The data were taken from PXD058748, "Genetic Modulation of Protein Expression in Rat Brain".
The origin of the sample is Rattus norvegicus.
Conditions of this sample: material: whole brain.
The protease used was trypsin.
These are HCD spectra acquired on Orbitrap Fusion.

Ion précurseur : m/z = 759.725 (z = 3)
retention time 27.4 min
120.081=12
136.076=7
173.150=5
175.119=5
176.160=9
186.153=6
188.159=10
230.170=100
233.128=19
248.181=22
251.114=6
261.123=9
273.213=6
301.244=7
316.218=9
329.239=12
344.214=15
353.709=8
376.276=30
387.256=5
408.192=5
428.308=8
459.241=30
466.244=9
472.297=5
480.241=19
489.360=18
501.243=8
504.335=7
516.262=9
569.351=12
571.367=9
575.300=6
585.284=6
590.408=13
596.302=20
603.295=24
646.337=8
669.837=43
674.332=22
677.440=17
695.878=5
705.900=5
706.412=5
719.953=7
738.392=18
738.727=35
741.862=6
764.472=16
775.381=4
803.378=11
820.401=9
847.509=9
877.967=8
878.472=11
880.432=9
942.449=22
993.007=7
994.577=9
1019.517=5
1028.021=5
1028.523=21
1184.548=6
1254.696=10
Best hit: [TMT6plex]-NDGSAERPYFM[Oxidation]SSTLK[TMT6plex] 99%
Share of listed intensity explained: 58% | Cleavages seen: 12 of 15 | Organism: Rattus norvegicus | Order taken from the database: P8-M11
Ions assigned:
230.17  whole tag
738.73  parent-CH4SO^3+ iso1
376.28  y1
459.24  b2
603.30  b4
942.45  b7-NH3
674.33  b5
480.24  b7^2+
489.36  y2
738.39  parent-CH4SO^3+
677.44  y4
764.47  y5
344.21  b1
590.41  y3
120.08  imm. F
803.38  b6
1254.70  y9-CH4SO
994.58  y7-CH4SO
316.22  a1
847.51  y6-CH4SO
516.26  b3
646.34  a5
136.08  imm. Y
575.30  a4
585.28  b4-H2O
408.19  int. PYF
775.38  a6